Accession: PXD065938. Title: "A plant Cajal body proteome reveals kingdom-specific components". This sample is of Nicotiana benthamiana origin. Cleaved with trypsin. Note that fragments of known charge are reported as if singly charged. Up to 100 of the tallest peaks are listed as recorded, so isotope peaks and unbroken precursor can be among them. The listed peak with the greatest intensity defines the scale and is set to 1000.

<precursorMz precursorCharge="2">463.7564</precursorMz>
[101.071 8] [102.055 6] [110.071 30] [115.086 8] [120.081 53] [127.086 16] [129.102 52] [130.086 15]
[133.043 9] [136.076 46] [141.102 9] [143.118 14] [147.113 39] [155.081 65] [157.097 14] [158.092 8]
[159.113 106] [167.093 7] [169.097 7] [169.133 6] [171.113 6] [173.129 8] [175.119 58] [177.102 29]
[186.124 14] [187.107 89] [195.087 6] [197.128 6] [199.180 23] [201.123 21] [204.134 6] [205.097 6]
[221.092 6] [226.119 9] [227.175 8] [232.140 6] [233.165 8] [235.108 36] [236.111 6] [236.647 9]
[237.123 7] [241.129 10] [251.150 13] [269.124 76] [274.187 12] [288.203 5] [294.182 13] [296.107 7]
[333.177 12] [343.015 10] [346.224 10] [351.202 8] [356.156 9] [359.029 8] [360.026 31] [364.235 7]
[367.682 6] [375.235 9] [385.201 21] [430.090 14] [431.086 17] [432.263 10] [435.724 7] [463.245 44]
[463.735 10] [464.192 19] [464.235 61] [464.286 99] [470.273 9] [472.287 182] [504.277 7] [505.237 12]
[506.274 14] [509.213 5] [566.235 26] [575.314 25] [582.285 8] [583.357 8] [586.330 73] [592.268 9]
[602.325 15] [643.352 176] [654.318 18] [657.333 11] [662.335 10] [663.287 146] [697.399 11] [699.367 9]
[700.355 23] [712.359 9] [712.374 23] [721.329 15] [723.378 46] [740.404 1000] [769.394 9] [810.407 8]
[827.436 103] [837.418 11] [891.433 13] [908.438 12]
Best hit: VSPGNPSLR [99%]
Mods: none
Theoretical neutral mass: 925.4981 Da
Precursor mass error: +0.1 ppm
Backbone bonds with an ion: 8 of 8
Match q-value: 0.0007
Observed mass: 925.498 Da
Annotated peaks:
int PG-CO 127.086
int PG 155.081
y1-NH3 158.092
a2 159.113
b2-H2O 169.097
int SL-CO 173.129
y1 175.119
b2 187.107
int SL 201.123
y4 2+ 236.647
int PGN 269.124
y2 288.203
int SPGN 356.156
y3 375.235
y4 472.287
y5 586.330
y6 643.352
y7-NH3 723.378
y7 740.404
y8-NH3 810.407
y8 827.436